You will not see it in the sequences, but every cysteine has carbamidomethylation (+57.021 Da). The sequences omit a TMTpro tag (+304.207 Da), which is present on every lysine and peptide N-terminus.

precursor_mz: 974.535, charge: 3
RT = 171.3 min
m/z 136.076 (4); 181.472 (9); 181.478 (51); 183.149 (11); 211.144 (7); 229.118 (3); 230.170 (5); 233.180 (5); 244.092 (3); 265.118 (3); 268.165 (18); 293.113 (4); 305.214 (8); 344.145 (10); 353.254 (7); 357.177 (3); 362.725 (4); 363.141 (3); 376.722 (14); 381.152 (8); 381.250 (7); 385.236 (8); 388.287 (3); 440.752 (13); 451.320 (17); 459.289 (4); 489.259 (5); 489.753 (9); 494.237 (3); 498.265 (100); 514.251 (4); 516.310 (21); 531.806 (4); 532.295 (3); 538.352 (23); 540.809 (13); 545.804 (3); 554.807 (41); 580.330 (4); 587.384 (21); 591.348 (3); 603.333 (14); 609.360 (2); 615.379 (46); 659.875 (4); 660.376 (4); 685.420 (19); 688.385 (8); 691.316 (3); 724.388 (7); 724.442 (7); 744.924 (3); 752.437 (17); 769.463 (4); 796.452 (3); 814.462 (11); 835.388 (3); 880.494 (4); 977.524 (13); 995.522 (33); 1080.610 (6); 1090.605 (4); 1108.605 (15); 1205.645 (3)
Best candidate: PGGVHQDLPLGLLDDIYEFSK
Match probability: 99%
Modifications: only the fixed ones
Elemental formula: C122[13C]14H211N27[15N]4O39
Theoretical neutral mass: 2920.5832 Da
Matched intensity: 79%
Bonds covered: 17 of 20
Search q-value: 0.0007
Protein match: NADH dehydrogenase [ubiquinone] iron-sulfur protein 2, mitochondrial (Ndufs2, Q91WD5)
Location: 229-249
Identified fragments: [(136.076, "immonium Y"), (183.149, "internal LP-28"), (211.144, "internal LP"), (229.118, "internal DL"), (244.092, "internal QD"), (265.118, "internal YE-28"), (268.165, "internal PLG"), (293.113, "internal YE"), (305.214, "intact tag"), (344.145, "internal LDD"), (357.177, "internal QDL"), (376.722, "b5^2+"), (381.152, "internal HQD"), (381.250, "internal LPLG"), (440.752, "b6^2+"), (451.320, "y1"), (459.289, "b2"), (489.753, "b7-17^2+"), (494.237, "internal HQDL"), (498.265, "b7^2+"), (516.310, "b3"), (538.352, "y2"), (545.804, "y6^2+"), (554.807, "b8^2+"), (587.384, "a4"), (603.333, "b9^2+"), (609.360, "internal PLGLLD"), (615.379, "b4"), (659.875, "b10^2+"), (660.376, "b10^2+ isotope"), (685.420, "y3"), (688.385, "b11^2+"), (724.442, "a5"), (744.924, "b12^2+"), (752.437, "b5"), (796.452, "y4-18"), (814.462, "y4"), (880.494, "b6"), (977.524, "y5"), (995.522, "b7"), (1080.610, "a8"), (1090.605, "y6"), (1108.605, "b8")]

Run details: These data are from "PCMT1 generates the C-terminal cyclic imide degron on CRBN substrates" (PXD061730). The study covers Homo sapiens and Mus musculus. The sample: run type: fraction series; material: hippocampus; tmt channels: wild type and Crbn knockout mice (4 each); fraction: 14. Protease: trypsin. Spectra were acquired by HCD fragmentation; the instrument was Orbitrap Eclipse.